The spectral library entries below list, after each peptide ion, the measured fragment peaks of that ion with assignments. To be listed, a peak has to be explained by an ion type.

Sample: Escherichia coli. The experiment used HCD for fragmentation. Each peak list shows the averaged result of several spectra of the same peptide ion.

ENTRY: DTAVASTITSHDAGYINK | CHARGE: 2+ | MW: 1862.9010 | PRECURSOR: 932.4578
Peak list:
129.1007|19.46 [y1-H2O]
136.0746|7.03 [imm Y]
147.1116|8.43 [y1]
199.0688|28.30 [b2-H2O]
261.1528|26.20 [y2]
270.1053|100.00 [b3-H2O]
288.1158|49.71 [b3]
374.2365|11.82 [y3]
387.1834|35.57 [b4]
458.2220|16.31 [b5]
665.3560|17.26 [y6]
780.3792|18.23 [y7]
917.4364|15.99 [y8]
1004.4717|18.07 [y9]
1105.5120|44.19 [y10]
1218.5948|24.41 [y11]
1406.6733|25.76 [y13]
1407.6829|28.25 [y13 M+1]
1477.7142|33.01 [y14]
$$$$
Confidence: 0.99